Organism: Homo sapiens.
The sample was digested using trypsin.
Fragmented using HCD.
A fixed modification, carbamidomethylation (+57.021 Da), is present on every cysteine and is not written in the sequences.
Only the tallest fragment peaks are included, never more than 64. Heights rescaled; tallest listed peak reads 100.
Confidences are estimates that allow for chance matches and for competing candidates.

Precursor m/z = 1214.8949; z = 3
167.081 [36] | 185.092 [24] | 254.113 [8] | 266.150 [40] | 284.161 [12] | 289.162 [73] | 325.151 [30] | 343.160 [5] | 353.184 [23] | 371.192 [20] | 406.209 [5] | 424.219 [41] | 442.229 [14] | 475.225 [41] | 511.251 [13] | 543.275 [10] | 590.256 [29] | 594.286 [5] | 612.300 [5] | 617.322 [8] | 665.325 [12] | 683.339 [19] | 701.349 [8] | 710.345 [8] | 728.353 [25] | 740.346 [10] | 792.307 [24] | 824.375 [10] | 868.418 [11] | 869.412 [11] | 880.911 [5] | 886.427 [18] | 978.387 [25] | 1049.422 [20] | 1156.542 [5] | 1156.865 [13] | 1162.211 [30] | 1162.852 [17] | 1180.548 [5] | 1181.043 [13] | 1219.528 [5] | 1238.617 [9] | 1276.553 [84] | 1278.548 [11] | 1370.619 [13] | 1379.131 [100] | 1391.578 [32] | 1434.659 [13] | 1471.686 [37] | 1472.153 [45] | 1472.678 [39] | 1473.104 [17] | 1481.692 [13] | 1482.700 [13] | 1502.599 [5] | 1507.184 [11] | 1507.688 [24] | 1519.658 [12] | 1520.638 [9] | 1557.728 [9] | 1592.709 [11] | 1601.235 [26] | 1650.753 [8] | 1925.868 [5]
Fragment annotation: y3 (289.16), y5 (475.23), y6 (590.26), y8 (792.31), y9 (978.39), y10 (1049.42), y12 (1219.53), y13 (1276.55), y14 (1391.58), y15 (1519.66), y16^2+ (824.38), y17^2+ (880.91), y22^2+ (1180.55), y25^2+ (1379.13), y27^2+ (1471.69), y28^2+ (1507.18), y29^2+ (1557.73), y30^2+ (1601.24), y31^2+ (1650.75), y33^3+ (1162.21), b4 (343.16), b5 (442.23), b8 (701.35), b10 (886.43), y15-17 (1502.60), y25-17^2+ (1370.62), y26-17^2+ (1434.66), y30-17^2+ (1592.71), b4-18 (325.15), b5-18 (424.22), b6-18 (511.25), b7-18 (612.30), b8-18 (683.34), b9-18 (740.35), b10-18 (868.42), b10-17 (869.41), int SP-18 (167.08), int SP (185.09), int PSV-18 (266.15), int PSV (284.16), int EQL-18 (353.18), int EQL (371.19), int PSVSTA (543.28), y22^2+ isotope (1181.04), y28^2+ isotope (1507.69)
What it could be:
#1 ASPSVSTAGQPNWNLDEQLKQN[+0.9840]GGLAWSDDADGGR: very strong
PTMs: deamidation on N22
Elemental formula: C153H232N46O58
Error: +0.3 ppm
Intensity explained: 79%
Cleavages seen: 20 of 34
Protein: AT-rich interactive domain-containing protein 3B (ARID3B, Q8IVW6)
Protein positions: 164-198
Organism: Homo sapiens
Observed mass: 3641.663 Da